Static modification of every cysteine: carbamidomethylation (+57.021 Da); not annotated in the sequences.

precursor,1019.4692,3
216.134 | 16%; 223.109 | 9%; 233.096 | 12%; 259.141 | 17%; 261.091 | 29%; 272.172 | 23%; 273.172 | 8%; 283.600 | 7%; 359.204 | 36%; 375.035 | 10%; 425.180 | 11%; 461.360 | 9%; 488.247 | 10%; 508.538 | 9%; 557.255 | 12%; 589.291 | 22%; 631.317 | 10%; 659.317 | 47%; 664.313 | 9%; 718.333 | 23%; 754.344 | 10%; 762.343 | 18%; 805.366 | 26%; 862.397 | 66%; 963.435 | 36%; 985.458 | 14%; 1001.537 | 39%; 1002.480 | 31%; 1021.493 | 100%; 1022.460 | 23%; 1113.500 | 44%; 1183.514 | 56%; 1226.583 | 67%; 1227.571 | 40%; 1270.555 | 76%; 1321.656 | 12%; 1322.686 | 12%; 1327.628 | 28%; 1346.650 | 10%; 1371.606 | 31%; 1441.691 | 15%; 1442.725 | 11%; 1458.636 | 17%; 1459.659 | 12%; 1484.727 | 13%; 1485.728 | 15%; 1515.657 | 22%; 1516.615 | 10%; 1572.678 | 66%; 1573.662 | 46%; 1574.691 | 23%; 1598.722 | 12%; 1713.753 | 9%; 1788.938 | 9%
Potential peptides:
  MELERPGGNEITR[Deamidated]GGSTSYGTGSETESPR (confidence 99%)
Error: +2.3 ppm
Backbone bonds with an ion: 19 of 28
Protein match: Fibrinogen alpha chain (FGA, P02671)
Organism: Homo sapiens
Precursor neutral mass: 3055.386 Da
Order not shown by the fragments: M1-E2, L3-R5, P6-E10, Y19-G20, P28-R29
Explained peaks: 1270.555 is y12, 1226.583 is b11, 1572.678 is y16, 862.397 is y8, 1183.514 is y11, 659.317 is b5, 1113.500 is b10, 359.204 is y3, 963.435 is y9, 1371.606 is y13, 261.091 is b2, 1327.628 is b12, 805.366 is y7, 272.172 is y2, 718.333 is y6, 1515.657 is y15, 589.291 is y5, 259.141 is internal-TR[Deamidated], 1458.636 is y14, 1485.728 is b13 isotope, 1484.727 is b13, 233.096 is a2, 557.255 is b10^2, 488.247 is y4, 664.313 is b12^2

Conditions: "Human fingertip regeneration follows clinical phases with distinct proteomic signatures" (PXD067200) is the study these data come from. This one is from Homo sapiens. Wound fluid proteins separated by gel; gel regions excised, reduced, alkylated, in-gel trypsin digested; retention time peptide standards spiked; nano-LC with trap column, 90 min gradient; Q Exactive HF data-dependent acquisition, label-free. Sample details: material: wound fluid; clinical group: fingertip amputation wound; treatment: silicone finger cap. Protein digestion was performed with trypsin. The mass spectrometer was Q Exactive HF.